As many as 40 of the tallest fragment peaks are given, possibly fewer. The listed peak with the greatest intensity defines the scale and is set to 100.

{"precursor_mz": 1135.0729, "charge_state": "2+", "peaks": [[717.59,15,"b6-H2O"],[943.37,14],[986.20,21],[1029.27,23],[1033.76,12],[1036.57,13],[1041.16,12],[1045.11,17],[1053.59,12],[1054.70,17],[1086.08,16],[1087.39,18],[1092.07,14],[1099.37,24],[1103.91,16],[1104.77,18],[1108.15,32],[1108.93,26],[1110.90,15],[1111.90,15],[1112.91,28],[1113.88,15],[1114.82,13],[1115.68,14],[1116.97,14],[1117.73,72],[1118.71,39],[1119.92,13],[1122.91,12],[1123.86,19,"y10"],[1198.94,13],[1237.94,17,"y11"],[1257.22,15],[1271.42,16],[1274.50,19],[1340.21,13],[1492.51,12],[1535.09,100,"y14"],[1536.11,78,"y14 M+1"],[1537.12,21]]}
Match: DYLETLPSLNASDLQAFFPK (prob. 0.60)
Precursor neutral mass: 2268.131 Da

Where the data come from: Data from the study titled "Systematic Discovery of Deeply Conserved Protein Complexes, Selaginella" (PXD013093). The material is from Selaginella moellendorffii. Conditions of this sample: run type: fraction series; material: green tissue; extract: native protein extract, size exclusion chromatography; fraction: SEC fraction 20. The proteins underwent trypsin digestion. Note that the instrument was Orbitrap Fusion Lumos. Fragment m/z values are accurate only to about 0.5.